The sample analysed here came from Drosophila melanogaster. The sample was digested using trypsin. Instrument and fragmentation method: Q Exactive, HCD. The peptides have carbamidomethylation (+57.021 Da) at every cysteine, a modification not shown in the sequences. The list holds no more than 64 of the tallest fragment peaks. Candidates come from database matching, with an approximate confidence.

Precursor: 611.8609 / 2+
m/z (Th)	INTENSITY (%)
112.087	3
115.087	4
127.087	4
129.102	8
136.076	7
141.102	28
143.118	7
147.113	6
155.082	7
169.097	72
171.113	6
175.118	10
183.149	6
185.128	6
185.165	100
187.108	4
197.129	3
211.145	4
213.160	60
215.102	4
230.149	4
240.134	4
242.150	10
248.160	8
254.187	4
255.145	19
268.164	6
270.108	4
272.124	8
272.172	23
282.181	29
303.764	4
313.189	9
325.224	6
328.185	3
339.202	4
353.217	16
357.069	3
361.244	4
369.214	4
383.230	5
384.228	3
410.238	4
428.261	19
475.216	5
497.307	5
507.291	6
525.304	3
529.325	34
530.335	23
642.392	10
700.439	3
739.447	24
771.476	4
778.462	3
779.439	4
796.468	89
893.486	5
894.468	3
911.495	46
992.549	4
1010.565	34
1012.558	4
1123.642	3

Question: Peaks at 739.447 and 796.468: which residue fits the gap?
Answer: The gap comes to 57.021. The residue that fits is glycine (G), residue mass 57.021.

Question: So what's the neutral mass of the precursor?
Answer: With 1.00728 as the proton mass, (m/z − 1.00728) × 2 = 1221.707 Da.

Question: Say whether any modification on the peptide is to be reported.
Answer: No modification to report.

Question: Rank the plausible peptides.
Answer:
#1 VLVDGPLTGVPR | 99%

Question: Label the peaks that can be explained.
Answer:
* 112.087 = immonium R-NH3
* 127.087 = int. GP-CO
* 155.082 = int. GP
* 175.118 = y1+
* 183.149 = int. PL-CO
* 185.165 = a2+
* 187.108 = int. VD-CO
* 197.129 = int. VP
* 211.145 = int. PL
* 213.160 = b2+
* 215.102 = int. VD
* 255.145 = y2-NH3+
* 268.164 = int. GPL
* 270.108 = int. DGP
* 272.124 = int. VDG
* 272.172 = y2+
* 313.189 = y6-NH3++
* 328.185 = int. LVD
* 369.214 = int. GPLT
* 428.261 = y4+
* 642.392 = y6+
* 739.447 = y7+
* 778.462 = y8-H2O+
* 779.439 = y8-NH3+
* 796.468 = y8+
* 893.486 = y9-H2O+
* 894.468 = y9-NH3+
* 911.495 = y9+
* 992.549 = y10-H2O+
* 1010.565 = y10+
* 1123.642 = y11+

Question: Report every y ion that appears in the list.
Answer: y1, y2, y4, y6, y7, y8, y9, y10 and y11.

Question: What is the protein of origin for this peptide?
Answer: Large ribosomal subunit protein eL14 (RpL14, P55841), residues 36 to 47 (other genes whose proteins hold it: 1).

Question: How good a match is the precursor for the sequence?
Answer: That is an error of -0.7 ppm, since the calculated m/z is 611.8613.